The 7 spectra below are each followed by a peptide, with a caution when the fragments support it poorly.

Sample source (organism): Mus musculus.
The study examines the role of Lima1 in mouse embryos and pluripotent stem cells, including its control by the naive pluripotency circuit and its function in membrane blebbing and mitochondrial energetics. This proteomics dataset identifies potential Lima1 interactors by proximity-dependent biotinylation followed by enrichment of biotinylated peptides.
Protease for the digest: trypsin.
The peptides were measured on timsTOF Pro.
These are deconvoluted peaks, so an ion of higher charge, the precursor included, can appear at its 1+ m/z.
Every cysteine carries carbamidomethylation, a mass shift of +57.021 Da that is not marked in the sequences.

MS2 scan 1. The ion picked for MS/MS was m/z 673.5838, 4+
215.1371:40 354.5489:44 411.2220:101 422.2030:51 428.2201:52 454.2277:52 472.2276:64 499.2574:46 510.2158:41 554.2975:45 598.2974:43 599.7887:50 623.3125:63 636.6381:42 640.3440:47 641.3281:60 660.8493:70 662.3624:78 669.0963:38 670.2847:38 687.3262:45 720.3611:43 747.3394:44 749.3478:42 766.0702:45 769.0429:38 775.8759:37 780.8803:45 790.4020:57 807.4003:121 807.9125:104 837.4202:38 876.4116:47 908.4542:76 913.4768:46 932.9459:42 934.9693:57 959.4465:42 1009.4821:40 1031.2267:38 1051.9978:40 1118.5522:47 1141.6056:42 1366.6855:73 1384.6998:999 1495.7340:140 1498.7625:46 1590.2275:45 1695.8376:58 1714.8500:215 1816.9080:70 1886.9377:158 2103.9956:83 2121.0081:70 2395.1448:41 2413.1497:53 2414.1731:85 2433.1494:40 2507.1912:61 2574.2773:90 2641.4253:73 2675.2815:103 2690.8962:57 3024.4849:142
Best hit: LEQTVSM(ox)ATTTQPM(ox)TQHLHITYK, probability 0.90
What each peak is: a2 215.1371, y3 411.2220, b4-18 454.2277, y13(2+) 807.4003, b8 876.4116, y15(2+) 908.4542, y16-18(2+) 934.9693, y18-18(2+) 1051.9978, y11-18 1366.6855, y11 1384.6998, y12-17 1495.7340, y14 1714.8500, y16 1886.9377, y18-17 2103.9956, y18 2121.0081

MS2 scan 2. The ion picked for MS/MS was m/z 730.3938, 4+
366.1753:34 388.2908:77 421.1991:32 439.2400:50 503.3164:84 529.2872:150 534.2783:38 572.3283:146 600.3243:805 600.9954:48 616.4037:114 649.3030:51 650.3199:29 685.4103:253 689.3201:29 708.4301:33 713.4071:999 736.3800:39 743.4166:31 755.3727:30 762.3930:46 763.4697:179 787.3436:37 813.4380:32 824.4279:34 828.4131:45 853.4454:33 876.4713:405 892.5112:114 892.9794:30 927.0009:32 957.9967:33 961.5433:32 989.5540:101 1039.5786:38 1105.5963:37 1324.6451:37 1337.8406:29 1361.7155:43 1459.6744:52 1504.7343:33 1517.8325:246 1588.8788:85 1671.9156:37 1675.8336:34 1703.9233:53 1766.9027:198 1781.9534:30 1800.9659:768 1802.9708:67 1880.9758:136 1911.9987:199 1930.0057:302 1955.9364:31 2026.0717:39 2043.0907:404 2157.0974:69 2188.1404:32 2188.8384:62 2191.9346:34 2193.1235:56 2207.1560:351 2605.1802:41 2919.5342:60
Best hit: RPGAFAIYLEPWHLDIFEFLDLKK, probability 0.99
What each peak is: int. HLD 366.1753, y3 388.2908, int. PWH 421.1991, y4 503.3164, b5 529.2872, int. PWHL 534.2783, a6 572.3283, b6 600.3243, y14(3+) 600.9954, y5 616.4037, a7 685.4103, b7 713.4071, int. PWHLDI 762.3930, y6 763.4697, b8 876.4713, y7 892.5112, b9 989.5540, y8 1039.5786, y12 1517.8325, y13 1703.9233, b15 1766.9027, y14 1800.9659, y15-18 1911.9987, y15 1930.0057, y16-17 2026.0717, y16 2043.0907, y17-18 2188.1404

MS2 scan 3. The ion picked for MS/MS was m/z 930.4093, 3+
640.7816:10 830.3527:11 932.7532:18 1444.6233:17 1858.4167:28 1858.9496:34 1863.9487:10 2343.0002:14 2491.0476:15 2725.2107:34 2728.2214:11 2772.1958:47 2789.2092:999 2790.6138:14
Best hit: LWM(ox)TSGHWQHYSENMFSFEVEK, probability 0.60
What each peak is: b10(2+) 640.7816, b13(2+) 830.3527, y19 2343.0002, parent 2789.2092

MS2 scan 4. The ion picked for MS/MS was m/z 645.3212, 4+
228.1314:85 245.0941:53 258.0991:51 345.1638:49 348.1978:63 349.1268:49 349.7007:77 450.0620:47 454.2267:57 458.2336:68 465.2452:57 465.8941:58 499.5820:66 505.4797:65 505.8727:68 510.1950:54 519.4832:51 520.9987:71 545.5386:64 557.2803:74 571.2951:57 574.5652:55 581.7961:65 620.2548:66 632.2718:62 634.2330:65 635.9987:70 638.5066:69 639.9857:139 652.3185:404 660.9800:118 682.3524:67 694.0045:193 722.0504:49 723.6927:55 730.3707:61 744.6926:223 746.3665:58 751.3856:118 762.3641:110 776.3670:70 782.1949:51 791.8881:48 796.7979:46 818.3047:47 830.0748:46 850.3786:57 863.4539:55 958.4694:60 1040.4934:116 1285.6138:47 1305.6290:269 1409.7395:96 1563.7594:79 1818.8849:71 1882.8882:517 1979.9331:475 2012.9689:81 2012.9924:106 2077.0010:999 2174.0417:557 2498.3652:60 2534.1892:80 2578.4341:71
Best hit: AYLGPPPPPHQGPPM(ox)HHVPGHEGR, probability 0.90
What each peak is: int. PM(ox) 245.0941, int. PPPHQ 557.2803, y6 652.3185, y7 751.3856, y14(2+) 776.3670, y17-64 1818.8849, y17 1882.8882, y18 1979.9331, y19-64 2012.9924, y19 2077.0010, y20 2174.0417

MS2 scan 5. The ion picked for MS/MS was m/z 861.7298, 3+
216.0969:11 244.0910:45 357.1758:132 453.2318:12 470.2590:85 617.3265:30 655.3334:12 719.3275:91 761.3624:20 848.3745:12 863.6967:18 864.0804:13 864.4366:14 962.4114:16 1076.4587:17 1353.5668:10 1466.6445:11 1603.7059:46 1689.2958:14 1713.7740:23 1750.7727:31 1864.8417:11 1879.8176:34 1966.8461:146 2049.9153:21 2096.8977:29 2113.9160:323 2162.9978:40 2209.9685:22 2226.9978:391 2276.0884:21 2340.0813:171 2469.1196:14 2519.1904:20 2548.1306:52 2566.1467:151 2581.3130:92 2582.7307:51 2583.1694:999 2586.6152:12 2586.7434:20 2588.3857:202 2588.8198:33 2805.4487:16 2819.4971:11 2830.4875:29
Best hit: NEILFSEFHINYNNEPHM(ox)YR, probability 0.99
What each peak is: a2 216.0969, b2 244.0910, b3 357.1758, b4-17 453.2318, b4 470.2590, b5 617.3265, y5-64 655.3334, y5 719.3275, y6 848.3745, y7 962.4114, y8 1076.4587, y10 1353.5668, y11 1466.6445, y12 1603.7059, y13 1750.7727, b15 1864.8417, y14 1879.8176, y15 1966.8461, y16-64 2049.9153, y16-17 2096.8977, y16 2113.9160, y17-64 2162.9978, y17-17 2209.9685, y17 2226.9978, y18-64 2276.0884, y18 2340.0813, y19 2469.1196, parent 2583.1694

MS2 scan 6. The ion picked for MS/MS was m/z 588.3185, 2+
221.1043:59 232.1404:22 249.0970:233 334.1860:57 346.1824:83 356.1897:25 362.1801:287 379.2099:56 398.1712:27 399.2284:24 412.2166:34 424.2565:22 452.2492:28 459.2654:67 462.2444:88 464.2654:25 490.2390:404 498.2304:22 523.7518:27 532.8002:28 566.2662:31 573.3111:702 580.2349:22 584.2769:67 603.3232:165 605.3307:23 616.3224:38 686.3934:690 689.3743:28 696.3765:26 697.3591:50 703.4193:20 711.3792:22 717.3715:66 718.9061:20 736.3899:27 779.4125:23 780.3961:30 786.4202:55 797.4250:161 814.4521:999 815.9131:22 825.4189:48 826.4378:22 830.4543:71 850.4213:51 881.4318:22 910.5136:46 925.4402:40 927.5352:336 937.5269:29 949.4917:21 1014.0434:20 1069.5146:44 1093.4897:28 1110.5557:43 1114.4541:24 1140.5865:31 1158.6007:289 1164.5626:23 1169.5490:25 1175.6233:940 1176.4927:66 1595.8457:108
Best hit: (pyro)-QHIQINLNGR, probability 0.99
What each peak is: a2 221.1043, y2 232.1404, b2 249.0970, a3 334.1860, y3 346.1824, int. QIN 356.1897, b3 362.1801, int. HIQ 379.2099, y4 459.2654, a4 462.2444, y8(2+) 464.2654, b4 490.2390, y9(2+) 532.8002, y5 573.3111, b5 603.3232, y6 686.3934, a6 689.3743, b6 717.3715, y7-17 797.4250, y7 814.4521, b7 830.4543, y8-17 910.5136, y8 927.5352, parent 1175.6233

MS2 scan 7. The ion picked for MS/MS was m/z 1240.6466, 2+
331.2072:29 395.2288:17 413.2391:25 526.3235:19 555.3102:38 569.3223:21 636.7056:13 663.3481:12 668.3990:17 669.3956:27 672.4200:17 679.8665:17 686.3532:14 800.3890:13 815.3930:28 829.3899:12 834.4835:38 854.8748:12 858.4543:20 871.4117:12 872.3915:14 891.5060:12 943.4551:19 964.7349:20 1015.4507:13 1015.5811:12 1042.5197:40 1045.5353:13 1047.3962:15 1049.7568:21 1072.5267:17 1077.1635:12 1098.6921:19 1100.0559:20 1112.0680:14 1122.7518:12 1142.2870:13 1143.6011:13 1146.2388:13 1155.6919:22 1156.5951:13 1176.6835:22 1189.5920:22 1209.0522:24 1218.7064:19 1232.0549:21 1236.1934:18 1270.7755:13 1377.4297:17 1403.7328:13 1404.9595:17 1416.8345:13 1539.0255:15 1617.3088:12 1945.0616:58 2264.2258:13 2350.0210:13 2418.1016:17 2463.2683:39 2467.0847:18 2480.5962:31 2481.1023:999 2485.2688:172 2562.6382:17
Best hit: GLLELCEQVFGTADLYQVLGVR, probability 0.90
What each peak is: y3 331.2072, b4-18 395.2288, b4 413.2391, b5 526.3235, b6 686.3532, b7 815.3930, y7 834.4835, b8 943.4551, b9 1042.5197, b10 1189.5920